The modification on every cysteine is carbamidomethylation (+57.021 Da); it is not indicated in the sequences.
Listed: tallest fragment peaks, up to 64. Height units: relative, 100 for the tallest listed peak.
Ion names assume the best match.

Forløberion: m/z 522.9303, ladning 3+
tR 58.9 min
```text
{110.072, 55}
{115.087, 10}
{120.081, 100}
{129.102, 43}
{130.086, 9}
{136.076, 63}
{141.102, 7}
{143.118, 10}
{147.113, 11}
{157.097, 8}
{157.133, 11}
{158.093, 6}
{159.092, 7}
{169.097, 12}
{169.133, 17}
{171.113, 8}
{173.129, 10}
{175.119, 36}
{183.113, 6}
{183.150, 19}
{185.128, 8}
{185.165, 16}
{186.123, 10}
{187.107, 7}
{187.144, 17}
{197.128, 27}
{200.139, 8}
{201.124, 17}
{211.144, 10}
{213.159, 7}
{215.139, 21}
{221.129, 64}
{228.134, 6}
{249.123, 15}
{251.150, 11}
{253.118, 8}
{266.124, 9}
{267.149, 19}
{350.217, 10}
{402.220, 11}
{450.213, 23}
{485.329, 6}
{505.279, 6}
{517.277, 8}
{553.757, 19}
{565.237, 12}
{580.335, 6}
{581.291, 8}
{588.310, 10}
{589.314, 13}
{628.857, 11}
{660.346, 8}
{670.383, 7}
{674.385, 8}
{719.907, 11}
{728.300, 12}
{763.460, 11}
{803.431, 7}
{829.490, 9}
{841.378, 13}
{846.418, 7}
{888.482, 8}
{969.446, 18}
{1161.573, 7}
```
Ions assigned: 175.119: y1 +R, 450.213: y4 +SGM, 565.237: y5 +D, 728.300: y6 +Y, 841.378: y7 +L, 969.446: y8 +Q, 553.757: y9(2+) +H, 249.123: b2 +TF, 158.093: y1-NH3, 580.335: b5-H2O, 221.129: a2, 185.165: internal VL-CO, 213.159: internal VL, 251.150: internal LH, 266.124: internal HQ, 350.217: internal VLH, 110.072: immonium H, 120.081: immonium F, 136.076: immonium Y
Assignment: TFVLHQLYDSGMR (prob. 50%); or TFVIHQLYDSGMR (prob. 50%)
Neutral mass: 1565.769 Da

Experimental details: The sample was sourced from Myxococcus xanthus DK 1622. The sample was digested using trypsin. MS used: Q Exactive.